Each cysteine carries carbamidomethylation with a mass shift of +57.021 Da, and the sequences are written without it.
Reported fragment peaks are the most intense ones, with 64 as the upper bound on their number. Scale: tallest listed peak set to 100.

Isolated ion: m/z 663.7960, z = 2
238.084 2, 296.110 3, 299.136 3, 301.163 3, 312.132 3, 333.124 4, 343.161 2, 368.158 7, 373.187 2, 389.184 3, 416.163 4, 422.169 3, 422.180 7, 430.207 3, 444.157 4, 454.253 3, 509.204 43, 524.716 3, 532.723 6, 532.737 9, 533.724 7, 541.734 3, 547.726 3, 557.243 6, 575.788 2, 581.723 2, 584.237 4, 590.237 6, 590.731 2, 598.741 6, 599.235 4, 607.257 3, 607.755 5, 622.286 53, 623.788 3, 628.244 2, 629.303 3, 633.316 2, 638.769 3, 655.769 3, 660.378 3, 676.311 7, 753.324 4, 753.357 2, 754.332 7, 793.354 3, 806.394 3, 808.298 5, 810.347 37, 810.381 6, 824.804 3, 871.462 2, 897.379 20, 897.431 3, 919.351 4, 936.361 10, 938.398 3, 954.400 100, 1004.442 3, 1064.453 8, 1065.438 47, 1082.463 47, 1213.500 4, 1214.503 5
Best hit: LMQGSGMLSCDK (99%)
Calculated monoisotopic mass: 1325.5778 Da; Precursor error: -0.3 ppm; Explained intensity: 72%; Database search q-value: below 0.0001; Precursor neutral mass: 1325.577 Da; Residues the ladder does not order: D11-K12
Peak labels: {"333.124": "int(GSGM)", "368.158": "y6-H2O 2+", "373.187": "b3", "389.184": "int(SGML)", "422.169": "y3", "430.207": "b4", "509.204": "y4", "532.723": "y10-H2O 2+", "541.734": "y10 2+", "557.243": "b6-NH3", "598.741": "y11-NH3 2+", "607.257": "y11 2+", "622.286": "y5", "753.324": "y6", "810.347": "y7", "897.379": "y8", "954.400": "y9", "1064.453": "y10-H2O", "1065.438": "b10", "1082.463": "y10", "1213.500": "y11", "1214.503": "y11 isotope"}

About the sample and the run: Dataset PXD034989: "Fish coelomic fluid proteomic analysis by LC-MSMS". Digestion was done with trypsin. Instrument | timsTOF Pro.